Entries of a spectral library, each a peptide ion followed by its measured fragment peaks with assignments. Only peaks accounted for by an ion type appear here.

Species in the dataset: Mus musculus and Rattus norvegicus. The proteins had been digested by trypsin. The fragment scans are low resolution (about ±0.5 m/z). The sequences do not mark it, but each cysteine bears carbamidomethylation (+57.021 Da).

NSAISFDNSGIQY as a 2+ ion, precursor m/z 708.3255
273.0/22 "b3"
292.1/13 "y2-H2O"
310.1/19 "y2"
386.2/32 "b4"
473.2/8 "b5"
567.2/13 "y5"
602.4/20 "b6-H2O"
620.5/25 "b6"
681.5/17 "y6"
735.4/12 "b7"
779.4/9 "y7-NH3"
796.4/50 "y7"
849.5/18 "b8"
936.4/13 "b9"
943.4/28 "y8"
993.6/17 "b10"
1012.5/15 "y9-H2O"
1013.4/9 "y9-H2O 13C"
1030.5/100 "y9"
1106.5/31 "b11"
1143.5/11 "y10"
1234.7/36 "b12"
Posterior probability: 0.99